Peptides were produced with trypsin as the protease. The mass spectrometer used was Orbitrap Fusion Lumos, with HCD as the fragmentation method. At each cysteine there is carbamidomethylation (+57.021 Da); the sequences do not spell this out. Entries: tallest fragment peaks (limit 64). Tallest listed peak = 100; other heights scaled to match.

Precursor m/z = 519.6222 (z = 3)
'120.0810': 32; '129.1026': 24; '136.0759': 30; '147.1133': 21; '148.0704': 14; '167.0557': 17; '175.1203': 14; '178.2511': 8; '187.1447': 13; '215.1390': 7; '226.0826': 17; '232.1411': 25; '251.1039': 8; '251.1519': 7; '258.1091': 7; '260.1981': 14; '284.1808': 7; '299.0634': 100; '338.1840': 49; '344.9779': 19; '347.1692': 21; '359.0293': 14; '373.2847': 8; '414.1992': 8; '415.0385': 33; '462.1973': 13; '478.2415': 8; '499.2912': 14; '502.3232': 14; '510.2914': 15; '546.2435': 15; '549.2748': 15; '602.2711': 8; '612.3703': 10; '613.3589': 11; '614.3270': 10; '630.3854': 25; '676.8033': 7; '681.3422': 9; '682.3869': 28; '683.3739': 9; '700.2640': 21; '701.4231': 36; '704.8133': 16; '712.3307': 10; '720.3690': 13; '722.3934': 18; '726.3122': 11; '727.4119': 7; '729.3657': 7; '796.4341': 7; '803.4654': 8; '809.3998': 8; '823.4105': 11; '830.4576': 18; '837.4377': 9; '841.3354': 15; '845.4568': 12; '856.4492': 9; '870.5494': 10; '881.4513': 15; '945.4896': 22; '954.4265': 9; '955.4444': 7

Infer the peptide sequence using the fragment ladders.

In neutral form, the 3+ precursor at m/z 519.6222 has a mass of 1555.845 Da.

y series from the C-terminal end, starting value H2O + H+ (19.018):
y1 147.1133: +128.0955 = K
y2 260.1981: +113.0848 = L/I
y3 373.2847: +113.0866 = L/I
y4 502.3232: +129.0385 = E
y5 630.3854: +128.0622 = Q
y6 701.4231: +71.0377 = A
y7 830.4576: +129.0345 = E
y8 945.4896: +115.0320 = D
Last y ion to MH+: 611.36 = an unresolved gap

Beginning at a proton (1.007), read the b ions from the N-terminus:
b? 499.2912: +498.2839 = an unresolved gap
b? 612.3703: +113.0791 = L/I
b? 727.4119: +115.0416 = D
b? 856.4492: +129.0373 = E

What the steps support is <498.2839>LDEAQELLK; they leave the rest open. I and L are not distinguished.

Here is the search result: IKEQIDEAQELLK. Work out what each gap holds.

498.2839 = IKEQ (calculated 498.280)
The whole peptide comes to 1555.846 Da, against 1555.845 measured.

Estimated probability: 0.99
Ions assigned:
129.1026 → y1-H2O
147.1133 → y1
187.1447 → y3²⁺
260.1981 → y2
373.2847 → y3
499.2912 → b4
502.3232 → y4
612.3703 → b5
613.3589 → y5-NH3
630.3854 → y5
701.4231 → y6
722.3934 → y12²⁺
727.4119 → b6
830.4576 → y7
856.4492 → b7
945.4896 → y8